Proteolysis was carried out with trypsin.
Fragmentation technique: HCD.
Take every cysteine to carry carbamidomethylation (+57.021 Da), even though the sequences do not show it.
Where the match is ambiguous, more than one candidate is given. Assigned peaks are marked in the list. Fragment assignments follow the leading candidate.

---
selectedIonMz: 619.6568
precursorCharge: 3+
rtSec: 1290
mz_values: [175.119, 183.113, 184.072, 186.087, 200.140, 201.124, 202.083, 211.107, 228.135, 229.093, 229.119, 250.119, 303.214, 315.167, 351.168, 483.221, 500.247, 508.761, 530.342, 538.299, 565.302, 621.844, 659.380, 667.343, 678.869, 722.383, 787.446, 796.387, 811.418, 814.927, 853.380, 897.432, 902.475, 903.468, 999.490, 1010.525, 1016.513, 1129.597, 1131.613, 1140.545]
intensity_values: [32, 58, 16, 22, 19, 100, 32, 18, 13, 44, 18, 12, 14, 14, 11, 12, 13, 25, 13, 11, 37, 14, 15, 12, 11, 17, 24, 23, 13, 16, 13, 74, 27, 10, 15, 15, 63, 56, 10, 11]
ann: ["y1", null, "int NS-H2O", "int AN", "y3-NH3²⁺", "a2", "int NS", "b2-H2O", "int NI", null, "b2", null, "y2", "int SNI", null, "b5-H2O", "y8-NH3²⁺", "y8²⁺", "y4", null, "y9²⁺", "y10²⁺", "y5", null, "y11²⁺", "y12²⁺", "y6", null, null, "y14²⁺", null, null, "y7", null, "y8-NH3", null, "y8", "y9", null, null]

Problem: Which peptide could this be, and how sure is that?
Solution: EVANSNILNDQENIKR (0.99)

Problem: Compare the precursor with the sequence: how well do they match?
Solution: Referenced to the computed m/z of 619.6535, the error is +5.3 ppm.

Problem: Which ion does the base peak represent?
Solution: Ion a2 is the peak at m/z 201.124: the first 2 residues (EV), charge 1+, minus CO.